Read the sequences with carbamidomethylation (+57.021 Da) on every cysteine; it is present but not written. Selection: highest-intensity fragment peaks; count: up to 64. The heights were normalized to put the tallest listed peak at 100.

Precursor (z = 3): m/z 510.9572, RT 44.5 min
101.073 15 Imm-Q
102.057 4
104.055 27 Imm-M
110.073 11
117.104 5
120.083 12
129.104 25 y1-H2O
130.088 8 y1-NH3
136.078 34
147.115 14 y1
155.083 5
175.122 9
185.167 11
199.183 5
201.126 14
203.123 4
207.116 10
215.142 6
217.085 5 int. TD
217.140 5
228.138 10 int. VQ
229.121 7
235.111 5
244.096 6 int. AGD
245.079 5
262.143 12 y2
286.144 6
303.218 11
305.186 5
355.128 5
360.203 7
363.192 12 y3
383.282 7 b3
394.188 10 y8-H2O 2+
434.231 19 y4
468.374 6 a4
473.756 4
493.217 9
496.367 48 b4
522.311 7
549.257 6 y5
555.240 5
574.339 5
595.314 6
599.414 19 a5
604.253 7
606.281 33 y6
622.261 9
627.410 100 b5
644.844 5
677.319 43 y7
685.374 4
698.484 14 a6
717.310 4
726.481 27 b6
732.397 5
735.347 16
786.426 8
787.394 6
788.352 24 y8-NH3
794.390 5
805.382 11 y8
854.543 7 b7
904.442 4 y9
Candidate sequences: {"RILLMVQAGDATDK": "confident, 99%"}
Calculated monoisotopic mass: 1529.8236 Da; Error: +17.1 ppm; Protein match: 6-phosphogluconate dehydrogenase, decarboxylating (gndA, A0A1D2LDY5); Organism: Brochothrix thermosphacta; Precursor neutral mass: 1529.850 Da

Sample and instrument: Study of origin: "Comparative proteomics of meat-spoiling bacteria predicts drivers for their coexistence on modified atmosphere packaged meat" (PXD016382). Sample conditions: material: bacterial cells; medium: meat simulation medium; time: exponential growth phase. Digest: trypsin. The instrument was Q Exactive HF-X, and the fragmentation method was HCD.